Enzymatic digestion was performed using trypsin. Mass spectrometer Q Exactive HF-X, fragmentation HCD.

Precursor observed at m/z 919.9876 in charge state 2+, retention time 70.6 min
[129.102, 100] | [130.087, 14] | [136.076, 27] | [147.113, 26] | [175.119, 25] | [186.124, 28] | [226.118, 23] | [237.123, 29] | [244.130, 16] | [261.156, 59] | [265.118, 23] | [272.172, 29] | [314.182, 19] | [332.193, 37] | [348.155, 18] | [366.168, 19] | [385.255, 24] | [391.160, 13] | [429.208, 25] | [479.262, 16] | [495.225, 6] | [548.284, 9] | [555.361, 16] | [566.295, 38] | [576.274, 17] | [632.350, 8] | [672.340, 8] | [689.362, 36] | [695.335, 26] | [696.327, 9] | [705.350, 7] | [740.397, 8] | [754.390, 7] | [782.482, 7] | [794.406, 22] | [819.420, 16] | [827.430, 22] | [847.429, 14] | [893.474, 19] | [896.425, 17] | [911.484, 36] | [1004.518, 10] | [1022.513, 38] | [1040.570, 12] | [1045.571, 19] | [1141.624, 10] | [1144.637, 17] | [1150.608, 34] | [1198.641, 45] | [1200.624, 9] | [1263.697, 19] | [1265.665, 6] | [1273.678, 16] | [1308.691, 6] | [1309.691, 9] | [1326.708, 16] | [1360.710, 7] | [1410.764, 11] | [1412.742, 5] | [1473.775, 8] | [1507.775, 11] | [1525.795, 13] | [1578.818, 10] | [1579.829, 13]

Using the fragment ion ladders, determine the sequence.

Given a precursor m/z of 919.9876 and a charge of 2+, the neutral mass equals 1837.961 Da.

The y ions, taken from the C-terminus, build up from water plus a proton (19.018):
y1 147.113: +128.095 = K
y2 261.156: +114.043 = N
y3 332.193: +71.037 = A
y4 479.262: +147.069 = F
y5 566.295: +87.033 = S
y6 695.335: +129.040 = E
y7 794.406: +99.071 = V
y8 893.474: +99.068 = V
y9 1022.513: +129.039 = E
y10 1150.608: +128.095 = K
y11 1263.697: +113.089 = L/I
y12 1410.764: +147.067 = F
y13 1525.795: +115.031 = D
MH+ minus the last y ion: 313.17 = a stretch that the mass alone does not identify

b series (read from the N-terminus; start 1.007, a proton):
b2 186.124: +185.117 = possibly G + K
b3 314.182: +128.058 = Q
b4 429.208: +115.026 = D
b5 576.274: +147.066 = F
b6 689.362: +113.088 = L/I
b 1045.571: +356.209 = a stretch that the mass alone does not identify
b 1144.637: +99.066 = V
b 1273.678: +129.041 = E
b 1360.710: +87.032 = S
b 1507.775: +147.065 = F
b 1578.818: +71.043 = A
Whole peptide (MH+, less water) minus the last b ion: 242.14 = possibly E + L/I, or K + N

Together the steps give <185.117>QDFLKEVVESFANK, with each open stretch written as its mass. L stands for leucine or isoleucine, which have the same mass.

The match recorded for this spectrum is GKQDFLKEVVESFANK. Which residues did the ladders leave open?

GK weighs 185.116, for the gap of 185.117.
Total: 1837.957 Da calculated, 1837.961 Da from the precursor.

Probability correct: 99%
Marked peaks:
  129.102 y1-18
  130.087 y1-17
  147.113 y1
  186.124 b2
  244.130 y2-17
  261.156 y2
  314.182 b3
  332.193 y3
  391.160 internal QDF
  429.208 b4
  479.262 y4
  548.284 y5-18
  566.295 y5
  576.274 b5
  632.350 y11^2
  672.340 b6-17
  689.362 b6
  695.335 y6
  754.390 b13^2
  794.406 y7
  827.430 y14^2
  893.474 y8
  1022.513 y9
  1045.571 b9
  1144.637 b10
  1150.608 y10
  1263.697 y11
  1273.678 b11
  1360.710 b12
  1410.764 y12
  1507.775 b13
  1525.795 y13
  1578.818 b14
  1579.829 b14+i